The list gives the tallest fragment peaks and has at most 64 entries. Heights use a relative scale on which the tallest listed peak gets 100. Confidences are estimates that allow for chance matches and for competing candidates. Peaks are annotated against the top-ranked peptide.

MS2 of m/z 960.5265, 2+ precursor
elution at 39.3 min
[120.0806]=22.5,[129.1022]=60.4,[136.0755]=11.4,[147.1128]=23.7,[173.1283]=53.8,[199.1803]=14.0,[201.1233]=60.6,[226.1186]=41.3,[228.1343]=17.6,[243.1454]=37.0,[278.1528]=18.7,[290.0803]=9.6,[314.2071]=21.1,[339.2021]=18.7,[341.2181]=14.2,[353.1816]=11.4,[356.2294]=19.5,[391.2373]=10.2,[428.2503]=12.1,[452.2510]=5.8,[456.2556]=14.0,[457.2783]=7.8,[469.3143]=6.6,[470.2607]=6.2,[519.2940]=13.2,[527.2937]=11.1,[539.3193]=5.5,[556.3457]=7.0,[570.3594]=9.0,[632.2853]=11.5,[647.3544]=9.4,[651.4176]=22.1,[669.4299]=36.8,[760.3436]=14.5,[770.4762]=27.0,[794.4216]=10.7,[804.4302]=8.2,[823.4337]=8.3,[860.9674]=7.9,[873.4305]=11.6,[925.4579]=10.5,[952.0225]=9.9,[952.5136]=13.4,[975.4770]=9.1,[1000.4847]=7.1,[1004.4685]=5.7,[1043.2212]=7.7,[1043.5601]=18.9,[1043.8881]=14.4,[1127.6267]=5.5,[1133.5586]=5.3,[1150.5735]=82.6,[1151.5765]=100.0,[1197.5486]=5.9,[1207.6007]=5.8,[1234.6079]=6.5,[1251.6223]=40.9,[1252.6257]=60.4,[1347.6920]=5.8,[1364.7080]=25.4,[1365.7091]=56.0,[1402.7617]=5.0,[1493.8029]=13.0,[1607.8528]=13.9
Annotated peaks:
immonium F: 120.0806
y1-18: 129.1022
y1: 147.1128
a2: 173.1283
b2: 201.1233
internal-PQ: 226.1186
internal-LN: 228.1343
internal-NK: 243.1454
y2: 278.1528
b3: 314.2071
internal-ILN: 341.2181
internal-LNK: 356.2294
y3: 391.2373
b4: 428.2503
internal-NKLT: 457.2783
internal-ILNK: 469.3143
y4: 519.2940
b5-17: 539.3193
b5: 556.3457
internal-PQMFQ: 632.2853
y5: 647.3544
b6-18: 651.4176
b6: 669.4299
internal-PQMFQQ: 760.3436
b7: 770.4762
y6: 794.4216
y7: 925.4579
y9: 1150.5735
y9+i: 1151.5765
y10: 1251.6223
y10+i: 1252.6257
y11: 1364.7080
Likeliest peptide: SILNKLTPQMFQQLMK, 99%
Formula: C86H146N22O23S2
Calculated mass: 1919.0373 Da
Share of listed intensity explained: 72%
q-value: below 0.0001
Taxon: Homo sapiens

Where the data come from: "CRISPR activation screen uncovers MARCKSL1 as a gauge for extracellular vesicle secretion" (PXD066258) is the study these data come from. Species: Homo sapiens. Cleavage enzyme: trypsin. Note that fragmentation was by HCD.